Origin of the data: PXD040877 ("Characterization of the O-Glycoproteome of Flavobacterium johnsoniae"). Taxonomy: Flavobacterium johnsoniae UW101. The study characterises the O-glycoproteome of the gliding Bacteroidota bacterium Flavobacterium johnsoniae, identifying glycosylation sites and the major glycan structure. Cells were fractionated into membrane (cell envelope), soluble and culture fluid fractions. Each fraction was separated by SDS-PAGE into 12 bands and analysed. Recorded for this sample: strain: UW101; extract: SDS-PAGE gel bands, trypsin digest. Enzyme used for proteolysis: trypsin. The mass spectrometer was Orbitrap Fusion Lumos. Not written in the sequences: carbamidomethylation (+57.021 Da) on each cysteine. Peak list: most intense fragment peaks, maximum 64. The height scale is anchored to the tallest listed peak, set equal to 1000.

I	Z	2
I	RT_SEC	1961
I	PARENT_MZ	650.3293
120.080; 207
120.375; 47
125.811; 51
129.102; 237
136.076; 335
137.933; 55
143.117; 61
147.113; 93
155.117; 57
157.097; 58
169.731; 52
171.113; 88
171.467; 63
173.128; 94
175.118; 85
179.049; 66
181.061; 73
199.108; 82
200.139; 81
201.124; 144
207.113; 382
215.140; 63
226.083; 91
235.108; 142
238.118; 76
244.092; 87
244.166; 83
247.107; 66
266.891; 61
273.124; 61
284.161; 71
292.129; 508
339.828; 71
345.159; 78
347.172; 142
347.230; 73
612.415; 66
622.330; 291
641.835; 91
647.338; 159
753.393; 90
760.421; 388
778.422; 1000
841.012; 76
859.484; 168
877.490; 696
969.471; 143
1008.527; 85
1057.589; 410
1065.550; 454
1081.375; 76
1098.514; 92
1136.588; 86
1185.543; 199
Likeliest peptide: YAGMVGVYNGIR (confident)
Modifications: none | Molecular formula: C58H90N16O16S | Theoretical neutral mass: 1298.6441 Da | Precursor error: -0.1 ppm | Share of listed intensity explained: 53% | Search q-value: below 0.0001 | Organism: Flavobacterium johnsoniae | Precursor neutral mass: 1298.644 Da
Marked peaks: y1 (175.12) | y5 (622.33) | y7 (778.42) | y8 (877.49) | y9 (1008.53) | y10 (1065.55) | y11 (1136.59) | b2 (235.11) | b3 (292.13) | a2 (207.11) | int VG-28 (129.10) | int GI-28 (143.12) | int VG (157.10) | int GI (171.11) | int GMVG (345.16) | Imm-Y (136.08)